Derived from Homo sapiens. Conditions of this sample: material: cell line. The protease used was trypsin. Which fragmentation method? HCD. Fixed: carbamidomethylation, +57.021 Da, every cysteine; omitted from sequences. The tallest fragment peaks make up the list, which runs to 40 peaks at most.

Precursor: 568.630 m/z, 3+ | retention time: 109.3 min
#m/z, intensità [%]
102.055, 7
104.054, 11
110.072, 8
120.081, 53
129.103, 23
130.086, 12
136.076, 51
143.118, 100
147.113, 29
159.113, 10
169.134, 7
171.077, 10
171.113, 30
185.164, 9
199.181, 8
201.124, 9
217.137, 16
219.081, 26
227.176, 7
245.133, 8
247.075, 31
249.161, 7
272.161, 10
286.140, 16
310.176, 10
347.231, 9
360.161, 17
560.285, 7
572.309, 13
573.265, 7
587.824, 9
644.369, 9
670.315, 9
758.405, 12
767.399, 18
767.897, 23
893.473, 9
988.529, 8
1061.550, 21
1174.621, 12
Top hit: AVDMLLDNEDKISIK, 0.90
Molecular formula: C73H126N18O26S
Theoretical neutral mass: 1702.8811 Da
Intensity explained: 50%
From protein: Vacuolar protein sorting-associated protein 41 homolog (VPS41, P49754)
Position in protein: 567-581
Species: Homo sapiens
Matched peaks:
m/z 143.118: a2
m/z 171.113: b2
m/z 147.113: y1
m/z 129.103: y1-H2O
m/z 767.897: y13 2+ 13C
m/z 1061.550: y9
m/z 767.399: y13 2+
m/z 360.161: DML internal
m/z 286.140: b3
m/z 1174.621: y10
m/z 130.086: y1-NH3
m/z 104.054: imm M
m/z 347.231: y3
m/z 644.369: y11 2+
m/z 587.824: y10 2+
m/z 102.055: imm E